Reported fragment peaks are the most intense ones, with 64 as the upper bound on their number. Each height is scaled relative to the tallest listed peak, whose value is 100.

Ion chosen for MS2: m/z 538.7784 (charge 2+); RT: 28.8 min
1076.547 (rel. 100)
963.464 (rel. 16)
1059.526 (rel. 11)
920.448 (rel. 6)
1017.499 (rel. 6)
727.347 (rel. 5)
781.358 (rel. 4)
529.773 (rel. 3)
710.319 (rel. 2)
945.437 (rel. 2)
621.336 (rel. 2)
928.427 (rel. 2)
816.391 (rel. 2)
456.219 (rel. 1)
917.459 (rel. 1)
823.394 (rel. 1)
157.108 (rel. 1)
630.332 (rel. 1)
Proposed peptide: RPSDRDAFL [firm, 99%]
Calculated monoisotopic mass: 1075.5411 Da | Matched intensity: 76% | Backbone bonds with an ion: 4 of 8 | Source protein: Fanconi anemia group G protein (FANCG, O15287) | Residues: 601-609 | Species: Homo sapiens | Measured neutral mass: 1075.542 Da | Order taken from the database: S3-D4, R5-D6, A7-L9
Peaks accounted for: y(5) = 621.336, y(7) = 823.394, y(8) = 920.448, b(4) = 456.219, b(6) = 727.347, b(6)-NH3 = 710.319, b(7)-NH3 = 781.358, b(8)-NH3 = 928.427, precursor-H2O++ = 529.773, precursor = 1076.547

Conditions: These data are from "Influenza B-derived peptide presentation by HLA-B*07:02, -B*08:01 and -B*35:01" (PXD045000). Source species: Homo sapiens. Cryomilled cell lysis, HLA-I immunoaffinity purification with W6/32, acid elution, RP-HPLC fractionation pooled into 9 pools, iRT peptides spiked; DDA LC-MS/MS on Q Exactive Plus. Recorded for this sample: strain: C1R.B*07:02; material: B-lymphoblastoid cells; genotype: transfected with HLA-B*07:02; treatment: uninfected; extract: HLA class I peptides immunopurified with W6/32 antibody; fraction: pool 6. The peptides were measured without protease digestion.